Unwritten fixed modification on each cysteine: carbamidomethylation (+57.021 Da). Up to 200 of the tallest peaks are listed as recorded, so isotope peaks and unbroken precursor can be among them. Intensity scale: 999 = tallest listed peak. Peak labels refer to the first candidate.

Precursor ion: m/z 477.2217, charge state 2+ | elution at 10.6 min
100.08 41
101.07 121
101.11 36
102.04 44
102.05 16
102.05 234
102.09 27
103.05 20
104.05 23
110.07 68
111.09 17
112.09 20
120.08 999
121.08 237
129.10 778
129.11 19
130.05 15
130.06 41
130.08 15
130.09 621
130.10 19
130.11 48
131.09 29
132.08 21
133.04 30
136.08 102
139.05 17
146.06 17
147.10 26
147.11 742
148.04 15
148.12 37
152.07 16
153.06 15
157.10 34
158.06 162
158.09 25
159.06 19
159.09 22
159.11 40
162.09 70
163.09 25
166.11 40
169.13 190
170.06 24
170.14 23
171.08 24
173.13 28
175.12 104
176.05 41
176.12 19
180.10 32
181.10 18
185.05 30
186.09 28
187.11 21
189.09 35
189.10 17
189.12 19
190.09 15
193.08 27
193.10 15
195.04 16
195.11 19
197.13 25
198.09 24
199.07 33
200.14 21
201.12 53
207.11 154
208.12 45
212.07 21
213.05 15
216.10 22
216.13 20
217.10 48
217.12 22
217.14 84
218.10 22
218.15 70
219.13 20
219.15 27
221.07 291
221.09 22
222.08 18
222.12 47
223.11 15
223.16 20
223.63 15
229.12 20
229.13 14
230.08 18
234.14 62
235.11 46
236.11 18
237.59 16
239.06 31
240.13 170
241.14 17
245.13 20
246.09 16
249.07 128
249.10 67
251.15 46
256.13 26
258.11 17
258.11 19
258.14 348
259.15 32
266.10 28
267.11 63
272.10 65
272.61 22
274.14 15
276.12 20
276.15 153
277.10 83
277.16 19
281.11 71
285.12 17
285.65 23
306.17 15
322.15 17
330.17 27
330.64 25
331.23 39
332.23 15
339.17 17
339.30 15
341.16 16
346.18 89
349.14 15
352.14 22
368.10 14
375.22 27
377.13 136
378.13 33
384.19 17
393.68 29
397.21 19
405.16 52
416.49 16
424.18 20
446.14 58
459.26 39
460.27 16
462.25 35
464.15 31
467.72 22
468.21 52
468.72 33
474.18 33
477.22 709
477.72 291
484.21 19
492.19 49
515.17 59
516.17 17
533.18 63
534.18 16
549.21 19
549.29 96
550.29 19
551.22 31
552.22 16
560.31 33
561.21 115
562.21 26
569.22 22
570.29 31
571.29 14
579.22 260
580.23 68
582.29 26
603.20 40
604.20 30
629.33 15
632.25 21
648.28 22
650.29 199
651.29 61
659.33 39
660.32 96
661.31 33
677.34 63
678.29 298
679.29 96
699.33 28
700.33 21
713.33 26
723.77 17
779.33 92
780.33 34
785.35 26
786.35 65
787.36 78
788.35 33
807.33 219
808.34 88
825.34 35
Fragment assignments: no assignments
Candidate: unidentified

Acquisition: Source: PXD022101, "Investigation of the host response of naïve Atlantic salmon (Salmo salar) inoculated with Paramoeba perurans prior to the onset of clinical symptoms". Species: Salmo salar. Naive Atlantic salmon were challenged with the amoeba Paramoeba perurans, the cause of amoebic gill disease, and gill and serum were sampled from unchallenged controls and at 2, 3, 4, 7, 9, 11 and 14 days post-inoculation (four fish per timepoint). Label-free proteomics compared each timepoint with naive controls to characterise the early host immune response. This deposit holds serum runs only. The sample: material: blood serum. The proteins were cleaved with trypsin. These are HCD spectra acquired on Q Exactive.